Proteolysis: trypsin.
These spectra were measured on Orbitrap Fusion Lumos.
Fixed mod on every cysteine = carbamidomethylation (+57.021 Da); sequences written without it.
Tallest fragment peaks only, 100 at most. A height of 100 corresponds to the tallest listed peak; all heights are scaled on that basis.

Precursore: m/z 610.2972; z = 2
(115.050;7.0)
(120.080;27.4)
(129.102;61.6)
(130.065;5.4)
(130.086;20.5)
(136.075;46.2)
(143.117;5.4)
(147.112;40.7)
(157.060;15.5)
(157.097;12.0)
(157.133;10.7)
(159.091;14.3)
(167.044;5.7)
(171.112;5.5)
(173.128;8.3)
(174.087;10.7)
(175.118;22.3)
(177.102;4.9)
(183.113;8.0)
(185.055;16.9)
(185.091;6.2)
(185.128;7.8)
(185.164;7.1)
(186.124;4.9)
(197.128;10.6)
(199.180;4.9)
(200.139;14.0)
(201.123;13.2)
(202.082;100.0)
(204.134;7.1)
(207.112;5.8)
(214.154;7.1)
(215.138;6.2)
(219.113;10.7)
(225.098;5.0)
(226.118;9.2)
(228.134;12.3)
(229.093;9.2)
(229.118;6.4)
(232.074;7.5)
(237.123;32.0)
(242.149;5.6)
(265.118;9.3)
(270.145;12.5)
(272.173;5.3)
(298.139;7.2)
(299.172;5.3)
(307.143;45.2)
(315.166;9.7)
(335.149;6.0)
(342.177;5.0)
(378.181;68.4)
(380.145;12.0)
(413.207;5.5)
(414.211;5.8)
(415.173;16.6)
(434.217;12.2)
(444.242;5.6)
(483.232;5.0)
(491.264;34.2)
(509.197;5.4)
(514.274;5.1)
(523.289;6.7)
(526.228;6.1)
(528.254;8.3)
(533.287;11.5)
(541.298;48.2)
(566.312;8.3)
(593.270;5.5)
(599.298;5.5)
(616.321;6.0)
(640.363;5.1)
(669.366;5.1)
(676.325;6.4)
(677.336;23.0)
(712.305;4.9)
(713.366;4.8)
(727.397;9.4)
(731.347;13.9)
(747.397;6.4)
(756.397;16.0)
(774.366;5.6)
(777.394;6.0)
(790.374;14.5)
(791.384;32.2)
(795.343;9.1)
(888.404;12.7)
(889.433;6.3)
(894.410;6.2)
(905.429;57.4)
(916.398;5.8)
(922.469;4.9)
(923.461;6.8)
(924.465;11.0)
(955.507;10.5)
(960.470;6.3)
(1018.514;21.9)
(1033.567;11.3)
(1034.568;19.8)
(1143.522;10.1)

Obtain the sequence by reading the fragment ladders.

Since the precursor at m/z 610.2972 has charge 2+, its neutral mass is 1218.580 Da.

y ions, from the C-terminus, starting at water plus a proton (19.018):
y1 147.112: +128.094 = K
y2 307.143: +160.031 = C(+57.02)
y3 378.181: +71.038 = A
y4 491.264: +113.083 = L/I
y5 677.336: +186.072 = W
y6 791.384: +114.048 = N
y7 905.429: +114.045 = N
y8 1018.514: +113.085 = L/I
Beyond the last y ion, up to the whole peptide (MH+): 201.07 = perhaps N + S (order unknown)

b ions: N-terminus first, starting mass one proton (1.007):
b2 202.082: +201.075 = perhaps N + S (order unknown)
b3 315.166: +113.084 = L/I

From these steps alone: (201.075 Da)LNNWLACK. Read L as L or I.

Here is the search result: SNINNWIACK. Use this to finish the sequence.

SN accounts for the 201.075 gap (calc. 201.075).
The peptide's calculated mass is 1218.582 Da.

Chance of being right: 99%
Peak identities: y1-H2O at 129.102 | y1-NH3 at 130.086 | y1 at 147.112 | immonium W at 159.091 | a2 at 174.087 | b2-NH3 at 185.055 | b2 at 202.082 | b3-NH3 at 298.139 | y2 at 307.143 | b3 at 315.166 | int NIN at 342.177 | y3 at 378.181 | int NWI at 414.211 | int NNW at 415.173 | y4 at 491.264 | b5-NH3 at 526.228 | int INNW at 528.254 | y5 at 677.336 | b6-NH3 at 712.305 | y6-NH3 at 774.366 | y6 at 791.384 | y7-NH3 at 888.404 | y7 at 905.429 | y8 at 1018.514